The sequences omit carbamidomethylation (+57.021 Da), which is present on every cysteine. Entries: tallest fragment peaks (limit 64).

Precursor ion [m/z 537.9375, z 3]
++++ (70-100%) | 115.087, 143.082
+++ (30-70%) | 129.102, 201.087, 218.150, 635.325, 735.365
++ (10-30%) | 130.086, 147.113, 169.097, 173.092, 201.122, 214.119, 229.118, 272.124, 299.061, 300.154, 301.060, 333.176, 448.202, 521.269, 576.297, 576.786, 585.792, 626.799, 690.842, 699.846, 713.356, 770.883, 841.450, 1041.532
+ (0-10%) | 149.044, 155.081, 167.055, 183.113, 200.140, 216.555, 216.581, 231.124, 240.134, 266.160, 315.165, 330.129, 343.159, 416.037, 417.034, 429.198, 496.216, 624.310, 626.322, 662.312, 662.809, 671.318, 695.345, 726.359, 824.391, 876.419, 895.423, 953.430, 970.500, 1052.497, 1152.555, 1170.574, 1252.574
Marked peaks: 143.082: b2 | 115.087: a2 | 218.150: y2 | 201.087: int(AE) | 129.102: y1-H2O | 735.365: y13^2 | 635.325: y11^2 | 713.356: y6 | 173.092: int(AE-CO) | 201.122: y2-NH3 | 147.113: y1 | 214.119: b3 | 699.846: y12^2 | 690.842: y12-H2O^2 | 333.176: y3 | 585.792: y10^2 | 229.118: int(EV) | 841.450: y7 | 448.202: y4 | 1041.532: y9 | 576.297: y5 | 300.154: int(AEV) | 576.786: y10-H2O^2 | 130.086: y1-NH3 | 521.269: y9^2 | 272.124: int(AAE) | 770.883: y14^2 | 1170.574: y10 | 695.345: y6-H2O | 970.500: y8 | 343.159: b4 | 200.140: y2-H2O | 496.216: int(HKDD) | 429.198: int(AEVE) | 626.322: y11-H2O^2 | 726.359: y13-H2O^2 | 1152.555: y10-H2O | 266.160: int(KH) | 315.165: y3-H2O | 330.129: int(EAE)
Sequence: AAAEVEAEKHKDDAK - 0.99
PTMs: none | Theoretical neutral mass: 1610.7900 Da | Intensity explained: 82% | Bond coverage: 14 of 14 | Source protein: Lamin dm0 (EmuJ_000973500, A0A068YB74) | Species: Echinococcus multilocularis | Neutral mass: 1610.791 Da | Residues whose order the peaks leave open: none

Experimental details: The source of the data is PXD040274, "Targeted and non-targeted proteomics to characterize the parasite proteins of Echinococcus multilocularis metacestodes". The sample under study is from Echinococcus multilocularis. The sample: material: metacestode vesicle tissue; method: nanoLC C18, Q Exactive, data-dependent label-free. Enzymatic digestion was performed using trypsin. Fragmentation: HCD.